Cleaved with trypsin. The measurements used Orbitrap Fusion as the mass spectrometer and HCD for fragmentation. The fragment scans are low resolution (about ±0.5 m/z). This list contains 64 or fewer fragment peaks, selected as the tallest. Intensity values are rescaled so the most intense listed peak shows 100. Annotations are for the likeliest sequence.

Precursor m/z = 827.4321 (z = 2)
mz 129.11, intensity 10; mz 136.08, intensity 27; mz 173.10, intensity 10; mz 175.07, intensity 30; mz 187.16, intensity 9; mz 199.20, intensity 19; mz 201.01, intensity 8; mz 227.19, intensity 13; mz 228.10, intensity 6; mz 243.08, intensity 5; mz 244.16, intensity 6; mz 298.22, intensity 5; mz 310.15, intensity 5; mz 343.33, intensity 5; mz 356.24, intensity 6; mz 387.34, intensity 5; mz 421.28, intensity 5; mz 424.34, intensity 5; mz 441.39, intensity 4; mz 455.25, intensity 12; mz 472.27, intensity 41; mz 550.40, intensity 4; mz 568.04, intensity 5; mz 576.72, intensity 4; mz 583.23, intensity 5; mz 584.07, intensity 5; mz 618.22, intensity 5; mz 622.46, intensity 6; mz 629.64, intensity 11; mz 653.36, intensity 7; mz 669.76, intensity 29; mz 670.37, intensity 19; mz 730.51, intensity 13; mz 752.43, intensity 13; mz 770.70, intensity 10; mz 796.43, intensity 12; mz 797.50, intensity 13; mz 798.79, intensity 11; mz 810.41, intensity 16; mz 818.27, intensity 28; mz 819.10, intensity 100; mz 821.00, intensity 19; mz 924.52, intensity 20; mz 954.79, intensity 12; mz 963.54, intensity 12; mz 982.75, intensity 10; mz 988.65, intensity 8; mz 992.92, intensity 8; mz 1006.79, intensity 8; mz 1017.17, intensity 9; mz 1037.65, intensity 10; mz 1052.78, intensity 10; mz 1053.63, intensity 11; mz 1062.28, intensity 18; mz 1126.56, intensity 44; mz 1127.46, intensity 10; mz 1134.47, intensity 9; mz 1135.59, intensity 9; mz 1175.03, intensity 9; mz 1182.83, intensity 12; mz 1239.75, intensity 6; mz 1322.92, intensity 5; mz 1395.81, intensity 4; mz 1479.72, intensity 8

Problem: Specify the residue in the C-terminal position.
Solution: R, that is, arginine.

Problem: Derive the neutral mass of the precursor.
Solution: The calculation (m/z − 1.00728) × 2 returns 1652.850 Da.

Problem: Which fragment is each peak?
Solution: 175.07 y(1) +R, 796.43 y(6), 924.52 y(7) +K, 1053.63 y(8) +E, 201.01 b(2) +SL, 472.27 b(4) +DR, 1479.72 b(12), 298.22 b(3)-H2O, 455.25 b(4)-NH3, 583.23 b(5)-H2O, 173.10 a(2), 818.27 prec-H2O++, 136.08 imm. Y

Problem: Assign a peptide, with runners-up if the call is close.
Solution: SLDREEKPFYTLR
Estimated confidence: 99%

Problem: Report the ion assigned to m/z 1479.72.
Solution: m/z 1479.72: b(12), the first 12 residues (SLDREEKPFYTL), charge 1+.

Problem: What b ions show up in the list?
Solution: b2, b4 and b12.

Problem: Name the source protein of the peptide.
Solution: Cadherin-12 (Cdh12, Q5RJH3), residues 116 to 128.